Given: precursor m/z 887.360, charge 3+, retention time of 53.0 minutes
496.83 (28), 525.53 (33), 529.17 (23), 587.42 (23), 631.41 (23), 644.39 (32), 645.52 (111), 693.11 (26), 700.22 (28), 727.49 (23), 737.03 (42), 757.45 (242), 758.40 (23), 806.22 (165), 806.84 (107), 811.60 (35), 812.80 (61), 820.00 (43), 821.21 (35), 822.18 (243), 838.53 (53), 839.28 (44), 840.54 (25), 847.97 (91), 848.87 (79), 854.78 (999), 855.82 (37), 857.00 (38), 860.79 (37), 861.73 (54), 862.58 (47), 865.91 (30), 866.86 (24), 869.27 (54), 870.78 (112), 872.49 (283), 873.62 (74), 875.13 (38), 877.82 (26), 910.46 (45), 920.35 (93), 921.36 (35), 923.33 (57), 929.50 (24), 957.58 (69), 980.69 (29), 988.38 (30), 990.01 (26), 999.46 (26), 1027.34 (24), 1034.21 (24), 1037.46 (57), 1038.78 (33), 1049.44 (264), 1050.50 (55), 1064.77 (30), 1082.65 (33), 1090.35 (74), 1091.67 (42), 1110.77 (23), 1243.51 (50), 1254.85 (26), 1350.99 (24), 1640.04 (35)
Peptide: RSDLDLGYEPEGS[+79.9663]AS[+79.9663]PT[+79.9663]PPYLR (0.85); another sequence or form (0.15)
Mods: phosphorylation on S13, phosphorylation on S15 and phosphorylation on T17
Explained intensity: 55%
Bonds covered: 7 of 21
Taxon: Mus musculus
What each peak is: y8-98^2 at 496.83; y11-98^2 at 644.39; y11^2 at 693.11; b6 at 700.22; b14-98^2 at 737.03; y13-98^2 or b7 at 757.45; y13^2 at 806.22; y14-98^2 at 822.18; parent-98^3 at 854.78; y14^2 at 870.78; b8 at 920.35; b8+i at 921.36; y7 at 923.33; y17-98^2 at 988.38; y17^2 at 1037.46; b9 at 1049.44; b9+i at 1050.50; y8 at 1090.35

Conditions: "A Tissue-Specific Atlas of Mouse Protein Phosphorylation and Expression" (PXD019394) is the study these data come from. The sample was prepared from Mus musculus. Recorded for this sample: run type: fraction series; material: testis; extract: phosphopeptides, SCX-IMAC enrichment; fraction: 5. Proteolysis: trypsin. Spectra were recorded on LTQ Orbitrap using CID fragmentation. Fragment masses are of low resolution, good to about 0.5 m/z.